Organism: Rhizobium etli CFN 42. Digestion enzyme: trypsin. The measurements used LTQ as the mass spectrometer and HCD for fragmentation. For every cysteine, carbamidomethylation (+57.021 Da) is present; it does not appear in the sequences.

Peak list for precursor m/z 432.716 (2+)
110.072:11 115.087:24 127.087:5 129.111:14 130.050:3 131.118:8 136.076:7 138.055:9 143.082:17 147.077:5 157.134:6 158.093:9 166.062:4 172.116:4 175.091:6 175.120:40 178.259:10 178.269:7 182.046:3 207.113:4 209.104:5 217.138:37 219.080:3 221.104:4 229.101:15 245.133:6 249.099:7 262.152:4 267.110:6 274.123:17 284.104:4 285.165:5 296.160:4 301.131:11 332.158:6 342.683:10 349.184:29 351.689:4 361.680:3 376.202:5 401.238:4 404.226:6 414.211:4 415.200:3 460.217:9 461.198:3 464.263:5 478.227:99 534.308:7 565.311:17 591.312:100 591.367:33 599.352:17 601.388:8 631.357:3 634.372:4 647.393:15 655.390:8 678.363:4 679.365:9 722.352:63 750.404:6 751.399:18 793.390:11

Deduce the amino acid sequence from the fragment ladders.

A precursor at m/z 432.716 with charge 2+ means a neutral mass of 863.417 Da.

y ladder, read from the C-terminal end, beginning with water plus a proton (19.018):
y1 175.120: +156.102 = R
y2 262.152: +87.032 = S
y3 349.184: +87.032 = S
y4 478.227: +129.043 = E
y5 591.312: +113.085 = L/I
y6 722.352: +131.040 = M
y7 793.390: +71.038 = A
Subtract the last y ion from the whole peptide (MH+): 71.03 = A

b series, reading in from the N-terminus, initial value a proton (1.007):
b2 143.082: +142.075 = possibly A + A
b3 274.123: +131.041 = M

The peptide matched here is AAMIESSR; its mass is calculated as 863.417 Da. The mass differences alone cannot distinguish L from I.

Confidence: almost certain
Ions assigned: 591.312 (y5); 478.227 (y4); 722.352 (y6); 175.120 (y1); 217.138 (int(MI-CO)); 349.184 (y3); 115.087 (a2); 143.082 (b2); 274.123 (b3); 793.390 (y7); 158.093 (y1-NH3); 460.217 (y4-H2O); 332.158 (y3-NH3); 245.133 (int(MI)); 262.152 (y2); 296.160 (y5 2+); 461.198 (y4-NH3); 361.680 (y6 2+)